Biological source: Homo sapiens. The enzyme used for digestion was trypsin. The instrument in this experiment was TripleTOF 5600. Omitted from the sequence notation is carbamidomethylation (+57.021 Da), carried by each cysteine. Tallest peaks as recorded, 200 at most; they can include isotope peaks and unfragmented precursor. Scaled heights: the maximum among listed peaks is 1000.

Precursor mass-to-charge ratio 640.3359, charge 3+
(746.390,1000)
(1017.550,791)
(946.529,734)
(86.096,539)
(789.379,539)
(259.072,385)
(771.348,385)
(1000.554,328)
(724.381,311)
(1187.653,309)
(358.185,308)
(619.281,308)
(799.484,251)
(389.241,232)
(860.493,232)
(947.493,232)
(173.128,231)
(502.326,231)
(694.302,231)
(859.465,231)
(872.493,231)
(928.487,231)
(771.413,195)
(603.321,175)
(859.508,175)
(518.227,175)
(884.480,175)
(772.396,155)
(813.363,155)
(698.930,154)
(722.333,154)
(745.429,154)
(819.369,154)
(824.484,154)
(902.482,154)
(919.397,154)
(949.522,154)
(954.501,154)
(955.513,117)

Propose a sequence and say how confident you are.
EM[Oxidation]LQTLGLASIDELIEK [99%]

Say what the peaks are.
746.390 y6, 1017.550 y9, 946.529 y8, 86.096 L/I immonium, 789.379 b7, 259.072 b2-H2O, 1187.653 y11, 619.281 b5, 389.241 y3, 502.326 y4, 859.465 y7, 928.487 y8-H2O, 518.227 b4, 902.482 b8

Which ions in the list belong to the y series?
y3, y4, y6, y7, y8, y9 and y11.

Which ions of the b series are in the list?
b4, b5, b7 and b8.